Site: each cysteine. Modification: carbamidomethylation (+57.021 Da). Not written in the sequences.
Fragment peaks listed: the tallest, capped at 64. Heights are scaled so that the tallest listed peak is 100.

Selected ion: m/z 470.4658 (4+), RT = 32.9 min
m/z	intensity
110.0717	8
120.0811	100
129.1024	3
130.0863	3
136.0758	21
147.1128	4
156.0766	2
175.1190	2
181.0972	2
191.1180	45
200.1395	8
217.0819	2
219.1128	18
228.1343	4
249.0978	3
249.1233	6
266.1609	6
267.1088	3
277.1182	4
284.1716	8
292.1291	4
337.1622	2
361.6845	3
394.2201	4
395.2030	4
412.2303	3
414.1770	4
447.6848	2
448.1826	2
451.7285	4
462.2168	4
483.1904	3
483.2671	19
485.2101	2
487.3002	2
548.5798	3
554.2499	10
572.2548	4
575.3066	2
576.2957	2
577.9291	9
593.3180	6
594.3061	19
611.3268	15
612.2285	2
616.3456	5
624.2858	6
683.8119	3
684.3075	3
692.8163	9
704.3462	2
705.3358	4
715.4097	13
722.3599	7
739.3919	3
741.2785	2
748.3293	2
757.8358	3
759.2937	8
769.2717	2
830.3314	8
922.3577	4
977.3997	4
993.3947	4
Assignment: FAFEHSEEYQQAQHK - 99%
Modified residues: none; Formula: C84H115N23O27; Precursor error: +0.4 ppm; Protein match: Ribosome quality control complex subunit TCF25 (TCF25, Q9BQ70); Protein's organism: Homo sapiens; Order taken from the database: F3-E4, S6-E8
Peak identities:
F immonium	120.0811
a2	191.1180
Y immonium	136.0758
y4	483.2671
b2	219.1128
y5	611.3268
y13^3	554.2499
y14^3	577.9291
y11^2	692.8163
y2	284.1716
H immonium	110.0717
y6-NH3	722.3599
y10^2	624.2858
y2-H2O	266.1609
internal FE-CO	249.1233
y3-NH3	395.2030
y1	147.1128
internal FE	277.1182
b8	977.3997
internal FEH	414.1770
y3-H2O	394.2201
y9-NH3^2	572.2548
internal YQ	292.1291
y7^2	451.7285
y11^3	462.2168
y3	412.2303
internal EH-H2O	249.0978
y6	739.3919
internal EH	267.1088
y11-NH3^2	684.3075
y1-H2O	129.1024
y11-H2O^2	683.8119
y6-NH3^2	361.6845
y1-NH3	130.0863
internal AQH	337.1622
y12-H2O^2	748.3293
internal SE	217.0819

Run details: Taxonomy: Homo sapiens. Fragmentation was carried out by HCD.